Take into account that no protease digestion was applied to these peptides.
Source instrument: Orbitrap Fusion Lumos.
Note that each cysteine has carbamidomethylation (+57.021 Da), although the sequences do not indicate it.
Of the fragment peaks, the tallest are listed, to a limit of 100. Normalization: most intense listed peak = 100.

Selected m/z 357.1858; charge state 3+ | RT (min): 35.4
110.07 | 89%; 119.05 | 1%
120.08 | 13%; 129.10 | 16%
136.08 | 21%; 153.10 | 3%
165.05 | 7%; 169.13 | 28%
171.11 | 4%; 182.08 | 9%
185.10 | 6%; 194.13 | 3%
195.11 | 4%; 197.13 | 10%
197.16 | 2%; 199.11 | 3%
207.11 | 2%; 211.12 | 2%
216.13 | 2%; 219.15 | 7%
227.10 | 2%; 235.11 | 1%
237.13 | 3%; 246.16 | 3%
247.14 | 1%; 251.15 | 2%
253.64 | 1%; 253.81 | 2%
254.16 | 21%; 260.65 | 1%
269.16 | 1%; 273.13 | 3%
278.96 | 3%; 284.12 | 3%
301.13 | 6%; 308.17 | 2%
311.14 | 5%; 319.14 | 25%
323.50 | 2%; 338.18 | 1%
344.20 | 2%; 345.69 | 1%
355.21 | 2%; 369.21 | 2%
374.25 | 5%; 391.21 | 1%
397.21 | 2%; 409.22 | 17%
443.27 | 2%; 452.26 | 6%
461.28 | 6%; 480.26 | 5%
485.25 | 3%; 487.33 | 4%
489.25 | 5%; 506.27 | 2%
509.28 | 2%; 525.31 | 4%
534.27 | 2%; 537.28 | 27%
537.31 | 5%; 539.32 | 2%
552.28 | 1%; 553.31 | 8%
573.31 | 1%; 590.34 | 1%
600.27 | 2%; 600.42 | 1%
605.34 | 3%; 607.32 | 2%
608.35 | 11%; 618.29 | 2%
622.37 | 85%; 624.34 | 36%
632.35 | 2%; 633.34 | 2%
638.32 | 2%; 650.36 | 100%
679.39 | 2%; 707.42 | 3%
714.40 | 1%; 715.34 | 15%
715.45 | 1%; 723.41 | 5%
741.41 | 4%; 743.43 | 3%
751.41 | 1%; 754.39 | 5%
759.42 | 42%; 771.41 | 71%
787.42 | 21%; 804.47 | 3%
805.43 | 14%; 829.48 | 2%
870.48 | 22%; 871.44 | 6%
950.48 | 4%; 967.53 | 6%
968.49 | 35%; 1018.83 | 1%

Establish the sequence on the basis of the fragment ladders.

Precursor m/z 357.1858, charge 3+, neutral mass 1068.536 Da.

Reading the y ions from the C-terminus, with water plus a proton (19.018) as the start:
y1 182.08: +163.06 = Y
y2 319.14: +137.06 = H
y4 489.25: +170.11 = possibly A + V, or G + L/I
y5 618.29: +129.04 = E
y6 715.34: +97.05 = P
y7 871.44: +156.10 = R
y8 968.49: +97.05 = P
Intact peptide (MH+) less the final y ion: 101.05 = T

Start at 1.007 (a proton) and follow the b series from the N-terminus:
b2 199.11: +198.10 = possibly P + T
b3 355.21: +156.10 = R
b4 452.26: +97.05 = P
b? 638.32: +186.06 = possibly W, or A + D, or E + G
b? 751.41: +113.09 = L/I
Beyond the last b ion, up to the whole peptide (MH+, less water): 300.12 = possibly H + Y, or N + W

Given the precursor mass, the b ion at 638.32 and the y ion at 489.25 break bonds that are 57.02 apart: G

The peptide matched here is TPRPEGLHY; its mass is calculated as 1068.535 Da. These steps cannot tell L from I.

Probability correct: 99%
What each peak is: imm. H = 110.07, imm. Y = 136.08, a2 = 171.11, y1 = 182.08, b2 = 199.11, internal-PEG = 284.12, y2-H2O = 301.13, internal-GLH = 308.17, y2 = 319.14, y8 3+ = 323.50, b3-NH3 = 338.18, b3 = 355.21, internal-PEGL = 397.21, b4 = 452.26, internal-PRPE = 480.26, y4 = 489.25, internal-PEGLH = 534.27, internal-PRPEG = 537.28, y5-H2O = 600.27, y5 = 618.29, b6 = 638.32, internal-PRPEGL = 650.36, y6 = 715.34, a7 = 723.41, b7 = 751.41, y7 = 871.44, y8-H2O = 950.48, y8 = 968.49
Likely also present: TPVFSKARY, 3+, precursor 356.87. Ions: y3 = 409.22, y4 = 537.31, y5 = 624.34, y6 = 771.41, y7 = 870.48, y8 = 967.53